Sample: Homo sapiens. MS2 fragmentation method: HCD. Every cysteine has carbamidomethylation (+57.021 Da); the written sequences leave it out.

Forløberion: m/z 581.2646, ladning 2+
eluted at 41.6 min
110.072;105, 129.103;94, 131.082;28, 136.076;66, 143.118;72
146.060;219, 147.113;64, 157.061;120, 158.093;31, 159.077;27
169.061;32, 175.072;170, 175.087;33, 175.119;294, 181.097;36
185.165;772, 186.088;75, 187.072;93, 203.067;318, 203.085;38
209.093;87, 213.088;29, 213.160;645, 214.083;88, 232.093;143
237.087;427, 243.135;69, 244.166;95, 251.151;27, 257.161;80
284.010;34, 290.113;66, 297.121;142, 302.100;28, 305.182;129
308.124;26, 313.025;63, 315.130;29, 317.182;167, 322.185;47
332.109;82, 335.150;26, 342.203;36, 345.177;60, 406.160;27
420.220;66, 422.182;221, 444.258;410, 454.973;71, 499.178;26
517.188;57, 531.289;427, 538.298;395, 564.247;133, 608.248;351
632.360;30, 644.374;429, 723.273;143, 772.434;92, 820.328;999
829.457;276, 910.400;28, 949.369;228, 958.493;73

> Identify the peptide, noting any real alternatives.
VLEPDGESCR
ID confidence: 0.99

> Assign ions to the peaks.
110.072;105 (?), 129.103;94 (?), 131.082;28 (?), 136.076;66 (?), 143.118;72 (?)
146.060;219 (?), 147.113;64 (?), 157.061;120 (?), 158.093;31 (y1-NH3), 159.077;27 (?)
169.061;32 (?), 175.072;170 (?), 175.087;33 (?), 175.119;294 (y1), 181.097;36 (?)
185.165;772 (a2), 186.088;75 (?), 187.072;93 (?), 203.067;318 (?), 203.085;38 (?)
209.093;87 (?), 213.088;29 (?), 213.160;645 (b2), 214.083;88 (?), 232.093;143 (?)
237.087;427 (?), 243.135;69 (?), 244.166;95 (?), 251.151;27 (?), 257.161;80 (?)
284.010;34 (?), 290.113;66 (?), 297.121;142 (?), 302.100;28 (int DGE), 305.182;129 (?)
308.124;26 (?), 313.025;63 (?), 315.130;29 (?), 317.182;167 (?), 322.185;47 (?)
332.109;82 (?), 335.150;26 (y2), 342.203;36 (b3), 345.177;60 (?), 406.160;27 (?)
420.220;66 (?), 422.182;221 (y3), 444.258;410 (?), 454.973;71 (?), 499.178;26 (?)
517.188;57 (?), 531.289;427 (?), 538.298;395 (?), 564.247;133 (?), 608.248;351 (y5)
632.360;30 (?), 644.374;429 (?), 723.273;143 (y6), 772.434;92 (?), 820.328;999 (y7)
829.457;276 (?), 910.400;28 (?), 949.369;228 (y8), 958.493;73 (?)

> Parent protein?
Prolow-density lipoprotein receptor-related protein 1 (LRP1, Q07954), residues 1253 to 1262.